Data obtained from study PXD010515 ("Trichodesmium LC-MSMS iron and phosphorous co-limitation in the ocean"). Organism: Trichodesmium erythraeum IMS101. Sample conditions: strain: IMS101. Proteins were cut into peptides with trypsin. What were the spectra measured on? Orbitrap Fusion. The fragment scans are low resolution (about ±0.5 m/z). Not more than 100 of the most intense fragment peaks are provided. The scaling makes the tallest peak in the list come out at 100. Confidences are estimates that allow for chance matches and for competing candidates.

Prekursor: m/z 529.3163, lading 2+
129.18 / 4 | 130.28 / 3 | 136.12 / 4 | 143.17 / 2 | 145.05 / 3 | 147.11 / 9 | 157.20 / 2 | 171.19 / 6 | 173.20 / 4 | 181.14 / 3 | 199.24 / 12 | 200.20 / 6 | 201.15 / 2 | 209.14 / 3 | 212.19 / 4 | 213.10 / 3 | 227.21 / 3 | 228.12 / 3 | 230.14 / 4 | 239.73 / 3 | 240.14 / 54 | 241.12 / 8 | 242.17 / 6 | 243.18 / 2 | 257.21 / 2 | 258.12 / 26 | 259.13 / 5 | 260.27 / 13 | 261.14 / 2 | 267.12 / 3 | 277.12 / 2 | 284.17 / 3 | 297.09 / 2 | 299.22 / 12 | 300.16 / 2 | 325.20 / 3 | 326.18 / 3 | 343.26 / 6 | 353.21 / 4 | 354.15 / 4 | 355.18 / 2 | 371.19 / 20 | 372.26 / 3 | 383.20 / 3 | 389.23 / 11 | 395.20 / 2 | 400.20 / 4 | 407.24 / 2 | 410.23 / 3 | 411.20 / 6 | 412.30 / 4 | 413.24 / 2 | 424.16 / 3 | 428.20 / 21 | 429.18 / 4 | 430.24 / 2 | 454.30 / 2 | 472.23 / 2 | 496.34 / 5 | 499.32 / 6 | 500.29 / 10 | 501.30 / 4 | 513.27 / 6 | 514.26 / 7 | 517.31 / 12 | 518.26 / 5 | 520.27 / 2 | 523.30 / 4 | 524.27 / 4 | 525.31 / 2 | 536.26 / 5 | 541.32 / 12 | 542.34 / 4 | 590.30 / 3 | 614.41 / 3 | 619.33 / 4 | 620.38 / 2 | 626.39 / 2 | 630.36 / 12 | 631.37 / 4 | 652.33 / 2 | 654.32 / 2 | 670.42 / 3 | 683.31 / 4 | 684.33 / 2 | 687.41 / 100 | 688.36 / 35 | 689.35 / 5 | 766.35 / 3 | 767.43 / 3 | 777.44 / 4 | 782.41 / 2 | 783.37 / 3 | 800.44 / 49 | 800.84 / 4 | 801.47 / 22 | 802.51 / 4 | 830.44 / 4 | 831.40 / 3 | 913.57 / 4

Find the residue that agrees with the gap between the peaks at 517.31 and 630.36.
The spacing comes out at 113.05. That corresponds to leucine or isoleucine (L/I), residue mass 113.08.

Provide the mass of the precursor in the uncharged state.
1056.618 Da, calculated as (m/z − 1.00728) × 2.

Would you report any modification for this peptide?
Modifications to report: none.

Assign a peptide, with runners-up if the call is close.
GSLLGLQELK
ID confidence: 99%

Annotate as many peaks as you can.
147.11: y1 | 260.27: y2 | 389.23: y3 | 517.31: y4 | 630.36: y5 | 687.41: y6 | 800.44: y7 | 913.57: y8 | 145.05: b2 | 258.12: b3 | 371.19: b4 | 428.20: b5 | 541.32: b6 | 500.29: y4-NH3 | 240.14: b3-H2O | 353.21: b4-H2O | 410.23: b5-H2O | 523.30: b6-H2O | 652.33: b7-NH3 | 230.14: a3 | 343.26: a4 | 429.18: b5 M+1 | 501.30: y4-NH3 M+1 | 518.26: y4 M+1 | 542.34: b6 M+1 | 631.37: y5 M+1 | 688.36: y6 M+1

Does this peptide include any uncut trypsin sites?
None present.

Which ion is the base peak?
The ion y6 gives the peak at m/z 687.41; it corresponds to the last 6 residues (GLQELK), charge 1+.

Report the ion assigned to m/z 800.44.
m/z 800.44 is due to y7, that is, the last 7 residues (LGLQELK), charge 1+.